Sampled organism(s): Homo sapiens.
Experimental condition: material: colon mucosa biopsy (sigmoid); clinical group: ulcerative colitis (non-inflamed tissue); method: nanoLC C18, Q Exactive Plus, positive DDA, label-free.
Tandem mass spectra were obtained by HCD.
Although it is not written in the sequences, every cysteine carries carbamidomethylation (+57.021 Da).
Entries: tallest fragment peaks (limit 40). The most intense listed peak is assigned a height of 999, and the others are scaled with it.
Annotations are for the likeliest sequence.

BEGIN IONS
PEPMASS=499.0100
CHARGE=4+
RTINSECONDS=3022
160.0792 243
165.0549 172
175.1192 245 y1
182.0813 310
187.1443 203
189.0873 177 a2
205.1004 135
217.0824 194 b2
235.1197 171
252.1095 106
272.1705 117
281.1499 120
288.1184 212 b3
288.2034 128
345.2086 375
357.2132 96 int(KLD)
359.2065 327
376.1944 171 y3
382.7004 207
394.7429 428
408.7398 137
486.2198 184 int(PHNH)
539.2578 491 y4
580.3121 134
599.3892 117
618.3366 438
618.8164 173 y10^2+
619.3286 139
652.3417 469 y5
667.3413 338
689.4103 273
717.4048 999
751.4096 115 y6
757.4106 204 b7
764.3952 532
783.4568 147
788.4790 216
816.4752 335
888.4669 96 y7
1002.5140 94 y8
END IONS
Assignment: SEAIKLDPHNHVLYSNR (confidence 90%)
Mods: none
Protein match: Stress-induced-phosphoprotein 1 (STIP1, P31948)
Order not fixed by the main ion series: S1-E2, I4-D7, P8-H9, S15-N16